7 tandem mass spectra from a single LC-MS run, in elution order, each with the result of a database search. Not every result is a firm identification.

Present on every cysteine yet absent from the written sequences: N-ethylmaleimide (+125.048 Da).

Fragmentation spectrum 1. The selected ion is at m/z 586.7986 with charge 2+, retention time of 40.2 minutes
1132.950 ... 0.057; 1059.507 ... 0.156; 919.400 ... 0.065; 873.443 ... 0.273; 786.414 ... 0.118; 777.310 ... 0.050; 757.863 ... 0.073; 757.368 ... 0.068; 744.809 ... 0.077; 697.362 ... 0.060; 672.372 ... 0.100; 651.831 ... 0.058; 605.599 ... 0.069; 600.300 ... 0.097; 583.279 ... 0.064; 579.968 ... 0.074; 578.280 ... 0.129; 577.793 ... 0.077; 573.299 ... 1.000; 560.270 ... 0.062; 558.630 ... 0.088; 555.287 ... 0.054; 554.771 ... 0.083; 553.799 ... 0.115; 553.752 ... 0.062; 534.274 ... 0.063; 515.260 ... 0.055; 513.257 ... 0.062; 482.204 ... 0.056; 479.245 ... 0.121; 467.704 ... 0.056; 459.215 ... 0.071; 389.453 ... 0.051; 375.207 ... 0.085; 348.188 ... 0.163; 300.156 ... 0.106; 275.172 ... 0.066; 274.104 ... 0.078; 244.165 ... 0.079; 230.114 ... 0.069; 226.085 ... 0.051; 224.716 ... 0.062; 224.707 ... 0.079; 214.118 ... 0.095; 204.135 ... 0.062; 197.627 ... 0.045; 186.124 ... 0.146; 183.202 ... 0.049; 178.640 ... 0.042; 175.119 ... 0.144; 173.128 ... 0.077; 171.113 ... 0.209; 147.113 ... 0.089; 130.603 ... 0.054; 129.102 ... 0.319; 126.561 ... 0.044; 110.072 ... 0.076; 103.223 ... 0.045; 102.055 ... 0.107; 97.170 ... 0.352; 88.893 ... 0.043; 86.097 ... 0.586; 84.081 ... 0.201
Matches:
* LGESNVPQSGGK (0.99)
Formula: C48H81N15O19
Calculated mass: 1171.5833 Da
Mass error: -0.6 ppm
Backbone bonds with an ion: 9 of 11
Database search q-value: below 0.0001
Peak annotations: imm. K-NH3 (84.081); imm. L/I (86.097); imm. E (102.055); y1-H2O (129.102); y1 (147.113); b2 (171.113); y2-H2O (186.124); y2 (204.135); int. NV (214.118); int. GES (274.104); b3 (300.156); y4 (348.188); y5-NH3 (459.215); y6-H2O (555.287); y6 (573.299); precursor-H2O 2+ (577.793); b6-NH3 (583.279); b6 (600.300); y7 (672.372); y8 (786.414); y9 (873.443); y11 (1059.507)

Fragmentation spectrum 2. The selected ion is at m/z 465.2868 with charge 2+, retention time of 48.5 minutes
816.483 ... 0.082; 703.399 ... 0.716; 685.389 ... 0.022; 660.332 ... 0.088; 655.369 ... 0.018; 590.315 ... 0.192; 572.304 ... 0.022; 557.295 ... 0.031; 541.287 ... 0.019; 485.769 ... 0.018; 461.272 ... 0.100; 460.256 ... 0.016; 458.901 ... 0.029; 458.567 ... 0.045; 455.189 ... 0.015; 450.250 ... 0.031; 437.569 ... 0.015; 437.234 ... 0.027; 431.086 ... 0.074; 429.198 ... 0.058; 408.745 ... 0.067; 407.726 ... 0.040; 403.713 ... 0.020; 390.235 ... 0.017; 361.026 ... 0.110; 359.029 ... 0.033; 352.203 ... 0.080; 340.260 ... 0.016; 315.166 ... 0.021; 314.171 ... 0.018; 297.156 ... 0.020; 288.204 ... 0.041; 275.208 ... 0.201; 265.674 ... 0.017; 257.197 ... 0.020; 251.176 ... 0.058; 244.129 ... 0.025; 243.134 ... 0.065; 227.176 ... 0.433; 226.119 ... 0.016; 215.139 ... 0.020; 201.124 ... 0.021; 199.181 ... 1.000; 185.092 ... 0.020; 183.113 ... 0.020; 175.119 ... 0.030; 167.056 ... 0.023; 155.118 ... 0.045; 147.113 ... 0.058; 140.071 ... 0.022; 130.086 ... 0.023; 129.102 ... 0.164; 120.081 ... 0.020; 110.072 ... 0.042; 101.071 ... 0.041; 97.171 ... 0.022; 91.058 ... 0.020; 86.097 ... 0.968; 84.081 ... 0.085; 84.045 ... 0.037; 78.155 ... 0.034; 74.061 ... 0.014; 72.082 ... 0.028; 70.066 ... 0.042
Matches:
* LIIEADKK (0.99)
Formula: C42H76N10O13
Calculated mass: 928.5593 Da
Mass error: -0.3 ppm
Backbone bonds with an ion: 7 of 7
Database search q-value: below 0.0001
Peak annotations: imm. E-H2O (84.045); imm. K-NH3 (84.081); imm. L/I (86.097); y1-H2O (129.102); y1-NH3 (130.086); y1 (147.113); a2 (199.181); int. IE-CO (215.139); b2 (227.176); int. IE (243.134); int. DK (244.129); y2-H2O (257.197); y2 (275.208); int. IEA (314.171); int. ADK (315.166); b3 (340.260); y6 2+ (352.203); y3 (390.235); y7 2+ (408.745); int. IEAD (429.198); y4 (461.272); y5-H2O (572.304); y5 (590.315); b6 (655.369); y6-H2O (685.389); y6 (703.399); y7 (816.483)

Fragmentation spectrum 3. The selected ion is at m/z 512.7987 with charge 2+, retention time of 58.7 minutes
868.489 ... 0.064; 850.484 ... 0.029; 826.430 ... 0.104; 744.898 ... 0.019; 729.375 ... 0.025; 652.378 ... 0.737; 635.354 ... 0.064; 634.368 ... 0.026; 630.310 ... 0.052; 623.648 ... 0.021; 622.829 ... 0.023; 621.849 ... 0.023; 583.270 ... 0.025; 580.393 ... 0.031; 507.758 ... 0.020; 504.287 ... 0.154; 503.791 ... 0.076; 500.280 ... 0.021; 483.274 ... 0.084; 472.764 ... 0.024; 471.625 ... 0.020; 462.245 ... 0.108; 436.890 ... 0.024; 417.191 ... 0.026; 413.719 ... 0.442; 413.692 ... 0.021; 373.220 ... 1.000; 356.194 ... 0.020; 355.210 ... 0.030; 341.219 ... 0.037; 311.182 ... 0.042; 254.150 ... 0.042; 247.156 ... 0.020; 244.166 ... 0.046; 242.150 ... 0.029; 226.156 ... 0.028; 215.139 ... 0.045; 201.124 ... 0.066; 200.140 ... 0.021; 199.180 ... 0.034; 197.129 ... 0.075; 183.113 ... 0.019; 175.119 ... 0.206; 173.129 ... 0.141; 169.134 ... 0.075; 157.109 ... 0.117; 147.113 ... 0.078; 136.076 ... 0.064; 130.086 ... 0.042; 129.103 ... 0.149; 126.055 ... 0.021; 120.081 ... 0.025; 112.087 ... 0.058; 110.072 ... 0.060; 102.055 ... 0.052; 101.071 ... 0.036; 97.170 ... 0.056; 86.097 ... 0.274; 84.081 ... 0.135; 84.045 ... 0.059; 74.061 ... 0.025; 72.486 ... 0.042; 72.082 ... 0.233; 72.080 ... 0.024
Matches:
* RPLGIDPTR (0.80)
* something unlisted (0.20)
Peak annotations: imm. T (74.061); imm. L/I (86.097); imm. R-NH3 (112.087); y1-H2O (157.109); y1 (175.119); y3-H2O (355.210); y3-NH3 (356.194); y3 (373.220); precursor-H2O 2+ (503.791); precursor-NH3 2+ (504.287); b6-H2O (634.368); b6-NH3 (635.354); b6 (652.378); b8 (850.484); y8 (868.489)

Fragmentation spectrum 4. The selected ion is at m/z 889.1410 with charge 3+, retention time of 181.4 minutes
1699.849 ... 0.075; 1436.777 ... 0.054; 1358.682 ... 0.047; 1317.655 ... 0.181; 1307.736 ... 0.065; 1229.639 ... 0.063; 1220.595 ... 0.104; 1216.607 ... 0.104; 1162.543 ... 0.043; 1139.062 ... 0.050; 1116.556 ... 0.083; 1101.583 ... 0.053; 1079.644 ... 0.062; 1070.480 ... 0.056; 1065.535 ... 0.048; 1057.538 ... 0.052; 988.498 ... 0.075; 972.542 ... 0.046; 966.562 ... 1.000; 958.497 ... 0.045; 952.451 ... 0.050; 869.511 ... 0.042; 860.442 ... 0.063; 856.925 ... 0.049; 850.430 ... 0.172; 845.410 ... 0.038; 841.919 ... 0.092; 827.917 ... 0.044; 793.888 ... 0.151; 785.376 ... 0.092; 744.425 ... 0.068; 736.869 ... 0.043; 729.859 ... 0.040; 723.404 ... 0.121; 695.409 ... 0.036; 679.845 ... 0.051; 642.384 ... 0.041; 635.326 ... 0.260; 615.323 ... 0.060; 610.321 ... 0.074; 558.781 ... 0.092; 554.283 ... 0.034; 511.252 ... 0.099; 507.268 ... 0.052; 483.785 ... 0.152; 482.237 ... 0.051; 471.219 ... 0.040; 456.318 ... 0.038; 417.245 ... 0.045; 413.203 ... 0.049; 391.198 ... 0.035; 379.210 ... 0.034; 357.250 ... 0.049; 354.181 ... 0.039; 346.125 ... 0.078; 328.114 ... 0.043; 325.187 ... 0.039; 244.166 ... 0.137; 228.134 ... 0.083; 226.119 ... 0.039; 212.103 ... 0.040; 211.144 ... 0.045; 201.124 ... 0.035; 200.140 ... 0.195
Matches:
* LQHQQPQQQLENNIPNLADVLPK (0.99)
Formula: C116H189N35O37
Calculated mass: 2664.3984 Da
Mass error: +1.1 ppm
Backbone bonds with an ion: 16 of 22
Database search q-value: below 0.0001
Peak annotations: int. NI-CO (200.140); int. IP (211.144); int. PN (212.103); int. QP (226.119); int. NI (228.134); y2 (244.166); int. NIP (325.187); y3 (357.250); b3 (379.210); y4 (456.318); int. LENN (471.219); int. QQPQ (482.237); y9 2+ (483.785); b4 (507.268); int. PNLAD (511.252); b9 2+ (558.781); int. PNLADV (610.321); b10 2+ (615.323); b5 (635.326); y6 (642.384); b11 2+ (679.845); b12 2+ (736.869); b13-NH3 2+ (785.376); b13 2+ (793.888); b14-NH3 2+ (841.919); b14 2+ (850.430); b7 (860.442); y8 (869.511); y9 (966.562); b8 (988.498); y10 (1079.644); b9 (1116.556); b10 (1229.639); y12 (1307.736); b11 (1358.682); y13 (1436.777); b14 (1699.849)

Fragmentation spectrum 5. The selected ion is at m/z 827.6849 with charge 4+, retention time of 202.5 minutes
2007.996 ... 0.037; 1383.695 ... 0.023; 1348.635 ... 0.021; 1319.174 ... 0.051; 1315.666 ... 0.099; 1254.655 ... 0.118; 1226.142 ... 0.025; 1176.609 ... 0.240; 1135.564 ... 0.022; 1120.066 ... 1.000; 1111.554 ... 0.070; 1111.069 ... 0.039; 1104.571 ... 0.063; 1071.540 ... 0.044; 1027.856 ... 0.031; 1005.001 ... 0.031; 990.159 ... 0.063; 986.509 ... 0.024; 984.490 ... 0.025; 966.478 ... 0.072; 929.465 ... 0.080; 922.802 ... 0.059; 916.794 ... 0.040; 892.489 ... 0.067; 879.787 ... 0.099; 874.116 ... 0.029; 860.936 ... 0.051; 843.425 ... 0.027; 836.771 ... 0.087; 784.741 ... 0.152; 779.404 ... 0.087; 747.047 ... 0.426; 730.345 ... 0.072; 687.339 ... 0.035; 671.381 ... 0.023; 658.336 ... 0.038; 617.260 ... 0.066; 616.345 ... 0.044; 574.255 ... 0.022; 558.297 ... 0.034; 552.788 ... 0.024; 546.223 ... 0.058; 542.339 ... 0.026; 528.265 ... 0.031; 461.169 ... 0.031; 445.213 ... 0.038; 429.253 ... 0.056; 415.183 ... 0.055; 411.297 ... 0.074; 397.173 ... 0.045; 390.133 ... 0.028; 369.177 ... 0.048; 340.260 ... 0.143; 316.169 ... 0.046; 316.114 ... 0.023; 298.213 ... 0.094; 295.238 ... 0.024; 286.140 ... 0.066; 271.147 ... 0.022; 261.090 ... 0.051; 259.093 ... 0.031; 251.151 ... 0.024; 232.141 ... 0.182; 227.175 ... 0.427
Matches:
* ILIAMEEGVIPGNLHYNKPNPDLYGLVDGR (0.99)
Formula: C149H235N39O44S
Calculated mass: 3306.7071 Da
Mass error: +1.0 ppm
Backbone bonds with an ion: 18 of 29
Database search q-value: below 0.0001
Peak annotations: b2 (227.175); y2 (232.141); int. LH (251.151); int. EE (259.093); int. ME (261.090); int. EGV (286.140); int. LIA (298.213); int. EEG (316.114); int. IAM (316.169); b3 (340.260); int. MEE (390.133); b4 (411.297); int. EEGV (415.183); int. LIAM (429.253); int. IAME (445.213); int. AMEE (461.169); b5 (542.339); y10 2+ (552.788); y6 (616.345); y12 2+ (658.336); b6 (671.381); y20 3+ (747.047); y7 (779.404); y21 3+ (784.741); y23 3+ (836.771); y15 2+ (860.936); y24 3+ (879.787); y8 (892.489); y25 3+ (922.802); y16 2+ (929.465); y26 3+ (966.478); y27 3+ (990.159); y28 3+ (1027.856); y19 2+ (1071.540); y10 (1104.571); y20-H2O 2+ (1111.069); y20-NH3 2+ (1111.554); y20 2+ (1120.066); y21 2+ (1176.609); y22 2+ (1226.142); y23 2+ (1254.655); y12 (1315.666); y24 2+ (1319.174); y25 2+ (1383.695)

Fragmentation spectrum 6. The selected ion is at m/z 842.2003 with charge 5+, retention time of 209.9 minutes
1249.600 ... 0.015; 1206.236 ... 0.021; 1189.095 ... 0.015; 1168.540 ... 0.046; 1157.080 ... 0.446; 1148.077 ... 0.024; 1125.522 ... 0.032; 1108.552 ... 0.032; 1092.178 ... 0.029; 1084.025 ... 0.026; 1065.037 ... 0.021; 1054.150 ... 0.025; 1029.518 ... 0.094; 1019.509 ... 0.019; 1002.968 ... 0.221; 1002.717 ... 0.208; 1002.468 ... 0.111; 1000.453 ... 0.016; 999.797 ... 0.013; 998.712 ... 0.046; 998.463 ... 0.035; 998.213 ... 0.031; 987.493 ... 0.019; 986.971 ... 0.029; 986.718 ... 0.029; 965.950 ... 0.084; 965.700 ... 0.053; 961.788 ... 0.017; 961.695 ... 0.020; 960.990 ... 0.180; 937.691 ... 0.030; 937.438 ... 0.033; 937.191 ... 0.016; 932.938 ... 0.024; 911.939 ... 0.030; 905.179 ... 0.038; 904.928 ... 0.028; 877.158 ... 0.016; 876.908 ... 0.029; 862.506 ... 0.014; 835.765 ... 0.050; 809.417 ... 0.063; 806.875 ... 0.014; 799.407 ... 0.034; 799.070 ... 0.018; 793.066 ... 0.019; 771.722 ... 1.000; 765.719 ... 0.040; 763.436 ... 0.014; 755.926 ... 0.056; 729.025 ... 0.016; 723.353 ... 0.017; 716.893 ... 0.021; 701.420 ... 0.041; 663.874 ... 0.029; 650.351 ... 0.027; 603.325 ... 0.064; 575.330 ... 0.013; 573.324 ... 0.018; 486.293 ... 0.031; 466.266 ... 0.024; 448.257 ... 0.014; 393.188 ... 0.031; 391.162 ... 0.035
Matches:
* SLFNEIETLYDERHDQEDDAM[Oxidation]EPFGPHLVLPYKDK (0.90)
Formula: C187H276N46O63S
Calculated mass: 4205.9528 Da
Mass error: +2.9 ppm
Backbone bonds with an ion: 9 of 34
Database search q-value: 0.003
Peak annotations: y5 (650.351); y13 2+ (755.926); y6 (763.436); y7 (862.506); y25 3+ (999.797); b9-H2O (1029.518); y26 3+ (1054.150); y28 3+ (1125.522); y29 3+ (1168.540); y30 3+ (1206.236)

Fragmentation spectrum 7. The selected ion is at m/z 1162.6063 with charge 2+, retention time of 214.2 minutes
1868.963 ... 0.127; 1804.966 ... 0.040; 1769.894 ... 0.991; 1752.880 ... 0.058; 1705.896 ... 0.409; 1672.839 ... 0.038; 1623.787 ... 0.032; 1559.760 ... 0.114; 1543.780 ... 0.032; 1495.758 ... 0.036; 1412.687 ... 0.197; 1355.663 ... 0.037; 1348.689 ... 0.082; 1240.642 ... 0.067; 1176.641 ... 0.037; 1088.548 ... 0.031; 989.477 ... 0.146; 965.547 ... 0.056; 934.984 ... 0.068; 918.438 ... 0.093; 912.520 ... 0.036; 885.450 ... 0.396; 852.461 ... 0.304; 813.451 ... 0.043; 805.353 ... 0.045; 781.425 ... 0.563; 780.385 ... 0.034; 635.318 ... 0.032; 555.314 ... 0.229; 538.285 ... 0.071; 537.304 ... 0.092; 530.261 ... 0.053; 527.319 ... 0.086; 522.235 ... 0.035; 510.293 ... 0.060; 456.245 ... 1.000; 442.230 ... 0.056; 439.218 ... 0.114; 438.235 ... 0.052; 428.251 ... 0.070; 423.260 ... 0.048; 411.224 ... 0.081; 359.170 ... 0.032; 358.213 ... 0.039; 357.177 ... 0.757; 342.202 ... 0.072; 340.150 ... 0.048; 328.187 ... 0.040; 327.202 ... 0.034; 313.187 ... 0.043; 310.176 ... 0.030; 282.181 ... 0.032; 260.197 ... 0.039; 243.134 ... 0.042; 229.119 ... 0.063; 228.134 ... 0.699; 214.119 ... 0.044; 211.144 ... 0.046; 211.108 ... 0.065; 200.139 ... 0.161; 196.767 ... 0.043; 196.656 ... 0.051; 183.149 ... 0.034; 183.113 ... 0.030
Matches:
* NLEVVPLFGDM[Oxidation]QIAPFNYIK (0.99)
Formula: C109H166N24O30S
Calculated mass: 2323.1922 Da
Mass error: +2.5 ppm
Backbone bonds with an ion: 15 of 19
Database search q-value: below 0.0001
Peak annotations: int. PL-CO (183.149); a2 (200.139); b2-NH3 (211.108); int. PL (211.144); b2 (228.134); int. EV (229.119); int. LE (243.134); y2 (260.197); int. IAP (282.181); int. EVV-H2O (310.176); int. QIA (313.187); int. EVV (328.187); b3-NH3 (340.150); int. LEV (342.202); b3 (357.177); int. PLF (358.213); int. PFN (359.170); y3 (423.260); a4 (428.251); b4-H2O (438.235); b4-NH3 (439.218); b4 (456.245); int. PFNY (522.235); a5 (527.319); int. PLFGD (530.261); y4 (537.304); b5-NH3 (538.285); b5 (555.314); int. PFNYI (635.318); y13 2+ (780.385); y6 (781.425); y7 (852.461); y15 2+ (885.450); b8 (912.520); y16 2+ (934.984); y8 (965.547); y10-CH4SO (1176.641); y10 (1240.642); y12-CH4SO (1348.689); y11 (1355.663); y12 (1412.687); y13-CH4SO (1495.758); b14 (1543.780); y13 (1559.760); y14 (1672.839); y15-CH4SO (1705.896); y15-NH3 (1752.880); y15 (1769.894); y16-CH4SO (1804.966); y16 (1868.963)

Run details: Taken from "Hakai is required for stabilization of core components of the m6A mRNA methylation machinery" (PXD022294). The biological material was derived from Drosophila melanogaster. Conditions of this sample: strain: S2R+; material: cells; genotype: control knockdown (lacZ dsRNA). The proteins underwent trypsin digestion. Fragmentation by HCD; spectra measured on Q Exactive Plus.